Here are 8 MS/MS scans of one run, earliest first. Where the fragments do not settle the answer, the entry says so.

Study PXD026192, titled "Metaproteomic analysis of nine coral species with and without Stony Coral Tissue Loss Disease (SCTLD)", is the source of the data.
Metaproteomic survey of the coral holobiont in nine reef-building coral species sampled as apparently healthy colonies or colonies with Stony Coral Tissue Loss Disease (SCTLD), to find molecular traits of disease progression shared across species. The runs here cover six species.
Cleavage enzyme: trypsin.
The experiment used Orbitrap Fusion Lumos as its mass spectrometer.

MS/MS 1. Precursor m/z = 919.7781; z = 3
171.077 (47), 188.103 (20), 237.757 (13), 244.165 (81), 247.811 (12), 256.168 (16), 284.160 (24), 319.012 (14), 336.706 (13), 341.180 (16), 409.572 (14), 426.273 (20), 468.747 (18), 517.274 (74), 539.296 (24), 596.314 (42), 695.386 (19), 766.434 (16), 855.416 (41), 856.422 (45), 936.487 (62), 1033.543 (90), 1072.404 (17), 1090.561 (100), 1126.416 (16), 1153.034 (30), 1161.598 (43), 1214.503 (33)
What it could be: {"GLP(+15.99)GIP(+15.99)GKDGENGEDGAAGPP(+15.99)GAVGPP(+15.99)GPR": "35%"}
Assigned peaks: 171.08 internal-P(+15.99)G; 256.17 a3; 284.16 b3; 341.18 b4; 468.75 y10^2; 517.27 y11^2; 539.30 y5; 596.31 y6; 695.39 y7; 936.49 y10; 1033.54 y11; 1090.56 y12; 1161.60 y13

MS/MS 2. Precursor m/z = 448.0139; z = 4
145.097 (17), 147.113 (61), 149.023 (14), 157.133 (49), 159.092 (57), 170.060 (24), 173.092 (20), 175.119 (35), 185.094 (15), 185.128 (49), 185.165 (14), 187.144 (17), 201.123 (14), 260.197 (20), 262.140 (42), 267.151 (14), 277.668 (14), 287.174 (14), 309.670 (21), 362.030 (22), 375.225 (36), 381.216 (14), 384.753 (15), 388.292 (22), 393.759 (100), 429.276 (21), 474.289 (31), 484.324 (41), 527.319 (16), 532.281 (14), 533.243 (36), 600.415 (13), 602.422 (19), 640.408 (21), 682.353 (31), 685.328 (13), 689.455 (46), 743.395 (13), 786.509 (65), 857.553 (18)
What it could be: {"M(+15.99)QKEITALAPSTIKIK isolated at M+1": "50%", "M(+15.99)QKEITALAPSTLKIK isolated at M+1": "50%"}
These differ only by I and L, which have the same mass.
Assigned peaks (first sequence): 147.11 y1; 260.20 y2; 384.75 y7-H2O^2; 388.29 y3; 393.76 y7^2; 429.28 y8^2; 527.32 internal-PSTIK; 533.24 b4; 602.42 y5; 640.41 internal-PSTIKI; 689.46 y6; 786.51 y7; 857.55 y8

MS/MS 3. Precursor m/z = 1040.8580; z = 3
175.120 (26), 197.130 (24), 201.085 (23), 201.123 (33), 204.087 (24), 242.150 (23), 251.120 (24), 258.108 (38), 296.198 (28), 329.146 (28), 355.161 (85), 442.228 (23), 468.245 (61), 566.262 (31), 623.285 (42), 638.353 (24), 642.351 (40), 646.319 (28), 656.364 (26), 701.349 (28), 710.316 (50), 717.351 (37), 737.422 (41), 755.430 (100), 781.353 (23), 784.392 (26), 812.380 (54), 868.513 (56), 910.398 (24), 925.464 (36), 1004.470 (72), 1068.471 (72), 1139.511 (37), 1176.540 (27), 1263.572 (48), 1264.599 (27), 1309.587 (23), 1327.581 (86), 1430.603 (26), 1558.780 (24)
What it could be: {"VTLAEQIIPAADLSEQISTAGTEASGTGNM(+15.99)K isolated at M+1": "90%"}
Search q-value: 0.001
Assigned peaks: 201.12 b2; 242.15 internal-QI; 258.11 internal-EQ; 296.20 b3-H2O; 329.15 internal-AEQ; 355.16 internal-PAAD; 442.23 internal-LAEQ; 468.25 internal-PAADL; 566.26 y5; 623.29 y6; 642.35 b6; 646.32 y7-CH4SO; 710.32 y7; 717.35 y8-CH4SO; 737.42 b7-H2O; 755.43 b7; 781.35 y8; 868.51 b8; 910.40 y9; 1004.47 y11-CH4SO; 1068.47 y11; 1139.51 y12; 1309.59 y14-H2O; 1327.58 y14

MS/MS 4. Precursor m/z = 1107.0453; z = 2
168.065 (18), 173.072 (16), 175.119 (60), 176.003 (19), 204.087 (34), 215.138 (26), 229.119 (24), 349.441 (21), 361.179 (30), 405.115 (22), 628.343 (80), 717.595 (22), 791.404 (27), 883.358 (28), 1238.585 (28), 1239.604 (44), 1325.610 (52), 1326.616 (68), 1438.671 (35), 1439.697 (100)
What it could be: {"DLFANNVLSGGTTMYPGIADR isolated at M+1": "85%"}
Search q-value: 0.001
Assigned peaks: 175.12 y1; 229.12 b2; 361.18 y3; 628.34 y6; 791.40 y7; 1238.59 y12; 1325.61 y13; 1326.62 y13 isotope

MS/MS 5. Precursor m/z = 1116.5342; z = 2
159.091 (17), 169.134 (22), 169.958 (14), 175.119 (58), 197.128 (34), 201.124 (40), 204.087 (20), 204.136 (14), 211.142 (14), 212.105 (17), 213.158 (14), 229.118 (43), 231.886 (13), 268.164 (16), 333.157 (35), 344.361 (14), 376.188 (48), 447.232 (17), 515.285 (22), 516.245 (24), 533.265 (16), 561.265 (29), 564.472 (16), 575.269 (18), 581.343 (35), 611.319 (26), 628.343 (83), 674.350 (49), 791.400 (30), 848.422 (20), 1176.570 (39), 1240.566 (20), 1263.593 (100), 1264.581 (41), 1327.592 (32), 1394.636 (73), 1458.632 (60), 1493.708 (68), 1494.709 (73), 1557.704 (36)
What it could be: {"DLFANIVMSGGSTM(+15.99)YPGIADR isolated at M+1": "99%"}
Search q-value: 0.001
Assigned peaks: 175.12 y1; 201.12 a2; 213.16 internal-IV; 229.12 b2; 268.16 internal-PGI; 333.16 internal-FAN; 376.19 b3; 561.27 b5; 611.32 y6-NH3; 628.34 y6; 674.35 b6; 791.40 y7; 1176.57 y12-CH4SO; 1240.57 y12; 1263.59 y13-CH4SO; 1327.59 y13; 1394.64 y14-CH4SO; 1458.63 y14; 1493.71 y15-CH4SO; 1494.71 y15-CH4SO isotope; 1557.70 y15

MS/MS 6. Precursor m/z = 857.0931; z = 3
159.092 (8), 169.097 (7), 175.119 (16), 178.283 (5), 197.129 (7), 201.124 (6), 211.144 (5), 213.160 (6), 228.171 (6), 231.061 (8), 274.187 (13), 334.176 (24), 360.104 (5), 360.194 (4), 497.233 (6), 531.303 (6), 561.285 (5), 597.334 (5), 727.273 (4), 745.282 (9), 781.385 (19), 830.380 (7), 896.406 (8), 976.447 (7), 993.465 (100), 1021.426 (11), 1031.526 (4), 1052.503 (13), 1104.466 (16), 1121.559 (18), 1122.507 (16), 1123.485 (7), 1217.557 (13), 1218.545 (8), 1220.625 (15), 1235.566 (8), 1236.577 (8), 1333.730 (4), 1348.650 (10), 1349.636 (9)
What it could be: {"DDEFTHLYTLIVKPDNTYEVR isolated at M+1": "99%"}
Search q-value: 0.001
Assigned peaks: 175.12 y1; 213.16 internal-IV; 228.17 internal-VK; 231.06 b2; 274.19 y2; 334.18 y5^2; 360.10 b3; 497.23 y8^2; 561.29 y9^2; 727.27 b6-H2O; 745.28 b6; 781.39 y6; 896.41 y7; 976.45 y8-NH3; 993.47 y8; 1021.43 b8; 1104.47 b9-H2O; 1121.56 y9; 1217.56 b10-H2O; 1220.63 y10; 1235.57 b10; 1236.58 b10 isotope; 1333.73 y11; 1348.65 b11

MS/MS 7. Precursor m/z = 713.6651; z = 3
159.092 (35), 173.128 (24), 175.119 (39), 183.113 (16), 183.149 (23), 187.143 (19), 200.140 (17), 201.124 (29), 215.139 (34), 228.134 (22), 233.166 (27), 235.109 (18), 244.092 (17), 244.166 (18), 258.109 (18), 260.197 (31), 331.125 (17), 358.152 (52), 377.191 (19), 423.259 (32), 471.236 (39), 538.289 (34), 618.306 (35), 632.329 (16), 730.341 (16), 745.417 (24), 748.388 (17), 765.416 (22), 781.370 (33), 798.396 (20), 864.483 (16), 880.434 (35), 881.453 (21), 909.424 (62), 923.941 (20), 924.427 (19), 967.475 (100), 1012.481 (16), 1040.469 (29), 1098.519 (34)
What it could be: {"GYHIFYQMMSDQVDYLK isolated at M+1": "99%"}
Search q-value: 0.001
Assigned peaks: 200.14 internal-QV-CO; 228.13 internal-QV; 244.09 internal-DQ; 260.20 y2; 331.13 internal-SDQ; 358.15 b3; 423.26 y3; 471.24 b4; 538.29 y4; 618.31 b5; 748.39 y6-NH3; 765.42 y6; 781.37 b6; 909.42 b7; 967.48 y8; 1012.48 a8; 1040.47 b8; 1098.52 y9

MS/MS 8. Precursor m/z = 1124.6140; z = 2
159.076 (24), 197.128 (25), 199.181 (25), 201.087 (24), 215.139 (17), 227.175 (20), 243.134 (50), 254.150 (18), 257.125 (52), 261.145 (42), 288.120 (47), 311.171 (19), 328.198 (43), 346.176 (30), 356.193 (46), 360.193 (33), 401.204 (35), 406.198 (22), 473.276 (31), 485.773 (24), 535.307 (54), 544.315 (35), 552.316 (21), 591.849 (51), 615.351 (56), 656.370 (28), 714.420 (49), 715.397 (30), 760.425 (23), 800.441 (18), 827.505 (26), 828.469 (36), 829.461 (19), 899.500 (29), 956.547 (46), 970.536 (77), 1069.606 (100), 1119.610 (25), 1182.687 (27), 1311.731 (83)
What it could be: {"VGAGAPVYLAAVLEYLSAEILE": "90%"}
Assigned peaks: 243.13 y2-H2O; 257.13 internal-GAGA; 261.15 y2; 288.12 internal-SAE; 328.20 a5; 356.19 b5; 360.19 internal-PVY; 401.20 internal-LSAE; 406.20 internal-LEY; 473.28 internal-PVYL; 544.32 internal-PVYLA; 552.32 b7; 615.35 internal-PVYLAA; 828.47 b9; 899.50 b10; 970.54 b11; 1069.61 b12; 1182.69 b13; 1311.73 b14